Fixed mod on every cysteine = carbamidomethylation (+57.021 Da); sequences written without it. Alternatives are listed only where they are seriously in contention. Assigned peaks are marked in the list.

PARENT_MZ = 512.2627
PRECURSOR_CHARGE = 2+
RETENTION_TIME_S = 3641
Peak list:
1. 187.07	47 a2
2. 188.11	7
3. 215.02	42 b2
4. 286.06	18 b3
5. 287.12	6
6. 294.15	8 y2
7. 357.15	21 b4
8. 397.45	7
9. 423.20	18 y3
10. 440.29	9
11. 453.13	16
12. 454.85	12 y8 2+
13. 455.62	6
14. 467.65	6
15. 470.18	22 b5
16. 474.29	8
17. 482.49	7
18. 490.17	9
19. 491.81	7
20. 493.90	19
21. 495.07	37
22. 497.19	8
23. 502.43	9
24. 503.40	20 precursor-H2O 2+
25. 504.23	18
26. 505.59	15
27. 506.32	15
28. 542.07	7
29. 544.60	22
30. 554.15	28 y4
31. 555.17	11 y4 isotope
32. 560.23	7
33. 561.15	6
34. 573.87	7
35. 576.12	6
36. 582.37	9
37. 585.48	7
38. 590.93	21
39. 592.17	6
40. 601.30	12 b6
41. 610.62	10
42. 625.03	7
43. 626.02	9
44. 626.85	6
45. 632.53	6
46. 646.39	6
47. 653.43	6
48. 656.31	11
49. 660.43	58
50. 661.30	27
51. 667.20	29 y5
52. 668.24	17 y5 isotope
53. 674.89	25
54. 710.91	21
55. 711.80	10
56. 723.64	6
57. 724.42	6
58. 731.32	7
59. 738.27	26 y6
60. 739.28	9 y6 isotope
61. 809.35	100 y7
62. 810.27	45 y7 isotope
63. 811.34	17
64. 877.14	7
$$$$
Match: DVAALMEFK - 0.99
Modified residues: none
Elemental formula: C46H74N10O14S
Cleavages seen: 7 of 8
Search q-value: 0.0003
Observed mass: 1022.511 Da
Residues whose order the peaks leave open: F8-K9

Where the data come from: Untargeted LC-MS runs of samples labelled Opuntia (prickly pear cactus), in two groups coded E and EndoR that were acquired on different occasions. Enzyme: trypsin. Acquired with CID fragmentation. The fragment scans are low resolution (about ±0.5 m/z).